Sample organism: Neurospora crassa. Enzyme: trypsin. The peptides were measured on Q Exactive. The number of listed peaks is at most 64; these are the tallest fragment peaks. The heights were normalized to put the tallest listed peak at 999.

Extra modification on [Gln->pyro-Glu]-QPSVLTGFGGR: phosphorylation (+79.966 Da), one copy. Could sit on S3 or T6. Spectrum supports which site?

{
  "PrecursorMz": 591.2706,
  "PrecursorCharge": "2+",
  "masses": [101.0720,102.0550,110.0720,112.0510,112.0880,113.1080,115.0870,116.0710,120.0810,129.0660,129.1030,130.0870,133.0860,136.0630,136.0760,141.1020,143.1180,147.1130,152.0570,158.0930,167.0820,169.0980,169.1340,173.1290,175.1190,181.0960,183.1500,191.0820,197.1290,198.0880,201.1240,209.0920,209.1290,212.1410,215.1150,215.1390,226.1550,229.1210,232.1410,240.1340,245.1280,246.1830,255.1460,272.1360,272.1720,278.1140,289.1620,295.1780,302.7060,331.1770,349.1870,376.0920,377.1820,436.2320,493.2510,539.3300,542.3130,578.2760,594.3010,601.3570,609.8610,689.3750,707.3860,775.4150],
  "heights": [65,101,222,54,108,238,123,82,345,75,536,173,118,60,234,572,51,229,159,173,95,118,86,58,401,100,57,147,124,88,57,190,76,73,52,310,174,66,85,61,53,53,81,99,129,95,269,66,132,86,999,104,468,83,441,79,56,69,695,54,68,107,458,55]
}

A modification at S3 accounts for b3 at 376.0920, y6 at 594.3010 and y7 at 707.3860, whereas one at T6 does not. The peptide is [Gln->pyro-Glu]-QPS[Phospho]VLTGFGGR, with the modification on S3.

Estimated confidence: confident
Fragment annotation: y1 at 175.1190; y2 at 232.1410; y3 at 289.1620; y4 at 436.2320; y5 at 493.2510; y6 at 594.3010; y7 at 707.3860; b2 at 209.0920; b3 at 376.0920; y1-NH3 at 158.0930; y2-NH3 at 215.1150; y3-NH3 at 272.1360; y7-H2O at 689.3750; b2-H2O at 191.0820; b3-H3PO4 at 278.1140; b4-H3PO4 at 377.1820; a2 at 181.0960; imm Q at 101.0720; imm R-NH3 at 112.0880; imm F at 120.0810